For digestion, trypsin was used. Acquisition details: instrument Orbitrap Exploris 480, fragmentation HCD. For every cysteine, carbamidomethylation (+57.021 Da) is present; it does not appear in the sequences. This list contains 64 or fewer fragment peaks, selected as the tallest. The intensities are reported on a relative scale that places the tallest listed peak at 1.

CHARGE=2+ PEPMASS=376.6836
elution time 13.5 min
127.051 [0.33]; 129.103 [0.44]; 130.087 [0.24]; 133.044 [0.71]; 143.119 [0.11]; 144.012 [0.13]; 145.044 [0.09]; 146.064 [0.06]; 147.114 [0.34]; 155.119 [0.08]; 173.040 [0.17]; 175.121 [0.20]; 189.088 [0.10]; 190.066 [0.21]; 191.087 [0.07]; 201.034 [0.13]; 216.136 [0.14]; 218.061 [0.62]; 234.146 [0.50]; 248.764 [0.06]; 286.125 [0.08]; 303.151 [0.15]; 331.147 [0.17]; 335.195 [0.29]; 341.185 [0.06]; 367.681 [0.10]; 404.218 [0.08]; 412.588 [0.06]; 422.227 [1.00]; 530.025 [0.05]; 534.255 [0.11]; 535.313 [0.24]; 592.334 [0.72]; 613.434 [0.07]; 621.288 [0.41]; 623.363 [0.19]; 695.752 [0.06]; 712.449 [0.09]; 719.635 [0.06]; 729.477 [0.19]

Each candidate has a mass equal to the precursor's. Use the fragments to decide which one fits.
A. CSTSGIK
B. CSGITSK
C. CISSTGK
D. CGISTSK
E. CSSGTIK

Choose D, CGISTSK.

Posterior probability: 99%
Assigned peaks: 129.103 [y(1)-H2O], 130.087 [y(1)-NH3], 133.044 [a(1)], 147.114 [y(1)], 189.088 [internal ST], 190.066 [a(2)], 216.136 [y(2)-H2O], 218.061 [b(2)], 234.146 [y(2)], 303.151 [a(3)], 331.147 [b(3)], 335.195 [y(3)], 367.681 [prec-H2O++], 404.218 [y(4)-H2O], 422.227 [y(4)], 535.313 [y(5)], 592.334 [y(6)]